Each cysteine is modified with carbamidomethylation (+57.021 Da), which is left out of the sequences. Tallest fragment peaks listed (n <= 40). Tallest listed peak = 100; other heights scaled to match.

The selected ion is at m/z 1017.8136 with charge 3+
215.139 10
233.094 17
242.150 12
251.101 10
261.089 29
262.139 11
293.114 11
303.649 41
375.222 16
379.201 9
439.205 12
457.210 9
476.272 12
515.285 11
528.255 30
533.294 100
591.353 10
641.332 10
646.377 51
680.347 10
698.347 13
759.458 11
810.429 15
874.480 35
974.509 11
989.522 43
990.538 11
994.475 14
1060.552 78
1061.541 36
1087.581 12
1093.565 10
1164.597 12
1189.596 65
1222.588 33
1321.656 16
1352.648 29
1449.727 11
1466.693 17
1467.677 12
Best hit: EMLTALGVSYYDLENYEADDIIGTLDK (99%)
Modifications: none
Chemical formula: C135H207N29O49S
Monoisotopic mass: 3050.4318 Da
Mass error: -4.2 ppm
Intensity explained: 70%
Bond coverage: 13 of 26
Precursor neutral mass: 3050.419 Da
Residues the ladder does not order: E1-M2, L3-E14, D26-K27
Annotation:
215.139	internal LT
233.094	a2+
242.150	internal ALG
251.101	internal SY
261.089	b2+
262.139	y2+
293.114	internal YE
375.222	y3+
457.210	b4-H2O+
476.272	y4+
515.285	y5-H2O+
528.255	b5-H2O+
533.294	y5+
641.332	b6-H2O+
646.377	y6+
698.347	b7-H2O+
759.458	y7+
874.480	y8+
989.522	y9+
1060.552	y10+
1189.596	y11+
1352.648	y12+
1466.693	y13+

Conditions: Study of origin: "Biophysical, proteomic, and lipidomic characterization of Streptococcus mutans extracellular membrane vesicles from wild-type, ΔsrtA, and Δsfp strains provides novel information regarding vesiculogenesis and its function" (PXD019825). The biological material was derived from Streptococcus mutans serotype C. Conditions of this sample: material: cytoplasmic membrane; medium: Terleckyj defined medium; genotype: srtA deletion. Protein digestion was performed with trypsin. What were the spectra measured on? Q Exactive HF.